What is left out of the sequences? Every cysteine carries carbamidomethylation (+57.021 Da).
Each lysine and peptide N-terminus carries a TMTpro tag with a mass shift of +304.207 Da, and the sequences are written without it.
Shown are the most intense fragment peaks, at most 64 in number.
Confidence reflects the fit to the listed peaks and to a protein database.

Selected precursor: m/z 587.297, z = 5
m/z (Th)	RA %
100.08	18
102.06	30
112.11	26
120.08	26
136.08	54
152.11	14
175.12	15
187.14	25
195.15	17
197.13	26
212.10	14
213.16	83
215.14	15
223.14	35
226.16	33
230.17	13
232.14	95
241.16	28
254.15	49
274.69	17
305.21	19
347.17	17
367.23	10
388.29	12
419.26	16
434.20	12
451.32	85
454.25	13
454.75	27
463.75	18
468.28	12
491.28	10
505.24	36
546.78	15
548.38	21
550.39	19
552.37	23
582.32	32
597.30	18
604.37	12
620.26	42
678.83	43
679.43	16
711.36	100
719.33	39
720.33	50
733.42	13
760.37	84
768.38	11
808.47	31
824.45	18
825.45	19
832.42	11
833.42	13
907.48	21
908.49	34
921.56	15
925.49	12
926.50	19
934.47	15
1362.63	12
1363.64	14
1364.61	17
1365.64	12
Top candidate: YGQDATNVGDEGGFAPNIQENK - 0.60
Annotated peaks: 102.06 [imm(E)] | 120.08 [imm(F)] | 136.08 [imm(Y)] | 305.21 [intact tag] | 451.32 [y1] | 468.28 [b1] | 768.38 [b4]

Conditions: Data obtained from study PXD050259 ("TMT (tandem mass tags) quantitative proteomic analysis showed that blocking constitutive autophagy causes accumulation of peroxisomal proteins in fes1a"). The sample analysed here came from Arabidopsis thaliana. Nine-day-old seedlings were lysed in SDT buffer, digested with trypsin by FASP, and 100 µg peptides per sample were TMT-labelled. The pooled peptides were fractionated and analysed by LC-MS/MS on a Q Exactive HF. Recorded for this sample: material: seedlings; medium: MS solid medium. The peptides result from digestion with trypsin. Spectra were acquired by HCD fragmentation; the instrument was Q Exactive HF.